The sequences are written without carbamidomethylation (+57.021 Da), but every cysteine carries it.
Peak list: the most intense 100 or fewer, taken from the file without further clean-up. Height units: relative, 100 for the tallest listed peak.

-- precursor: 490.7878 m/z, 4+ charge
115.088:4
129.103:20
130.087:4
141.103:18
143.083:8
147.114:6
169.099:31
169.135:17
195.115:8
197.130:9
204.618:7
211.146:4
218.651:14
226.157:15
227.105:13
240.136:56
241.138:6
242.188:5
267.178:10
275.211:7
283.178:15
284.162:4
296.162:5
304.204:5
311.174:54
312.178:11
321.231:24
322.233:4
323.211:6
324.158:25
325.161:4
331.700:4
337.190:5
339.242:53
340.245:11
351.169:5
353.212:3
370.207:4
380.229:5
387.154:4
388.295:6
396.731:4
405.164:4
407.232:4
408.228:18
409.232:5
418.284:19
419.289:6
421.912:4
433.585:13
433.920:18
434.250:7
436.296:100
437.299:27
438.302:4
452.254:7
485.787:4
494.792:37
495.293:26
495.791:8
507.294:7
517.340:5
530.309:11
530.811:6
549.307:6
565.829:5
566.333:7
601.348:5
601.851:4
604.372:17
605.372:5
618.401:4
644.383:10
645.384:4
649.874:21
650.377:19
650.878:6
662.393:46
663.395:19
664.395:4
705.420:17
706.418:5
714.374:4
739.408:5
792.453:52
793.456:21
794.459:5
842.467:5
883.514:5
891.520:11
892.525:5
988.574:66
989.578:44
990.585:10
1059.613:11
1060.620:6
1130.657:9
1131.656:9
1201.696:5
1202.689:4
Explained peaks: y1 at 147.11 | y2 at 275.21 | y3 at 388.30 | y4 at 517.34 | y5 at 604.37 | y6 at 705.42 | y6++ at 353.21 | y7 at 792.45 | y7++ at 396.73 | y8 at 891.52 | y9 at 988.57 | y9++ at 494.79 | y10 at 1059.61 | y10++ at 530.31 | y11 at 1130.66 | y11++ at 565.83 | y12 at 1201.70 | y12++ at 601.35 | y13++ at 649.87 | y13+++ at 433.59 | b2 at 226.16 | b3 at 339.24 | b4 at 436.30 | b4++ at 218.65 | b5++ at 267.18 | b6 at 662.39 | b6++ at 331.70 | b7++ at 380.23 | y1-H2O at 129.10 | y1-NH3 at 130.09 | y9-H2O++ at 485.79 | b3-H2O at 321.23 | b4-H2O at 418.28 | b6-H2O at 644.38 | b8-NH3++ at 407.23 | b9-H2O at 883.51 | internal AA-CO at 115.09 | internal PA-CO at 141.10 | internal AA at 143.08 | internal PA at 169.10 | internal PV-CO at 169.14 | internal PP at 195.12 | internal PV at 197.13 | internal PL at 211.15 | internal PE at 227.11 | internal PAA at 240.14 | internal LK at 242.19 | internal PVS at 284.16 | internal PAAA at 311.17 | internal PPE at 324.16 | internal STSE at 405.16 | internal PAAAP at 408.23 | internal PAAAPV at 507.29 | internal PAA M+1 at 241.14 | internal PAAA M+1 at 312.18 | b3-H2O M+1 at 322.23 | internal PPE M+1 at 325.16 | b3 M+1 at 340.25 | internal PAAAP M+1 at 409.23 | b4-H2O M+1 at 419.29 | y13+++ M+1 at 433.92 | y13+++ M+2 at 434.25 | b4 M+1 at 437.30 | b4 M+2 at 438.30 | y9++ M+1 at 495.29 | y9++ M+2 at 495.79 | y10++ M+1 at 530.81 | y11++ M+1 at 566.33 | y12++ M+1 at 601.85 | y5 M+1 at 605.37 | b6-H2O M+1 at 645.38 | y13++ M+1 at 650.38 | y13++ M+2 at 650.88 | b6 M+1 at 663.40 | b6 M+2 at 664.40 | y6 M+1 at 706.42 | y7 M+1 at 793.46 | y7 M+2 at 794.46 | y8 M+1 at 892.53 | y9 M+1 at 989.58 | y9 M+2 at 990.59 | y10 M+1 at 1060.62 | y11 M+1 at 1131.66 | y12 M+1 at 1202.69
Suggested sequence: KPLPPEPAAAPVSTSELKK, 99%
Formula: C89H150N22O27
Cleavages seen: 17 of 18
Protein: Tyrosine-protein kinase BTK (BTK, Q06187)
Position in protein: 200-218
Order taken from the database: K1-P2

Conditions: Organism: Homo sapiens. For digestion, trypsin was used. Fragmentation type: HCD.